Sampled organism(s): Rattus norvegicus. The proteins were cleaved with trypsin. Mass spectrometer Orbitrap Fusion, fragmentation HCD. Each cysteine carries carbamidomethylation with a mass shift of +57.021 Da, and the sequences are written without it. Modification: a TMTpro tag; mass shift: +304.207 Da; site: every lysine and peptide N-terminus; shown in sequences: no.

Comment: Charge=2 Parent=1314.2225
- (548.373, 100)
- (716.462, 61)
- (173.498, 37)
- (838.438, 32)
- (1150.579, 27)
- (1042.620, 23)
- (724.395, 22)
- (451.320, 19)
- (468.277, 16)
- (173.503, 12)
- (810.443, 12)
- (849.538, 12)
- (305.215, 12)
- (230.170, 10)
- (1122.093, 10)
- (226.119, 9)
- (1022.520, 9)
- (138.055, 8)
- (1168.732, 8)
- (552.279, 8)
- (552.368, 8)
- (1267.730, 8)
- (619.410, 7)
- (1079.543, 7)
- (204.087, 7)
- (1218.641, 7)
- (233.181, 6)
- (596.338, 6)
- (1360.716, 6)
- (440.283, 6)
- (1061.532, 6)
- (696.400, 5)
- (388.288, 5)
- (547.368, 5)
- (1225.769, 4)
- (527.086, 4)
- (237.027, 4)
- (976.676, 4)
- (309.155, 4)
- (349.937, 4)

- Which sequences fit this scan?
  YGAQNPSGAPLPQPTQPAPK
Posterior probability: 0.99

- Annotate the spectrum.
  y2+ = 548.373; y4+ = 716.462; b5+ = 838.438; b9+ = 1150.579; y7+ = 1042.620; b4+ = 724.395; y1+ = 451.320; b1+ = 468.277; a5+ = 810.443; tag ion = 305.215; int PQ = 226.119; b7+ = 1022.520; int PQPTQ = 552.279; y9+ = 1267.730; y3+ = 619.410; b8+ = 1079.543; b3+ = 596.338; b11+ = 1360.716; a1+ = 440.283; b8-H2O+ = 1061.532; a4+ = 696.400

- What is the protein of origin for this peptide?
  Ubiquitin-conjugating enzyme E2, J1 (Ube2j1, A0A8I6A9S4), residues 227 to 246.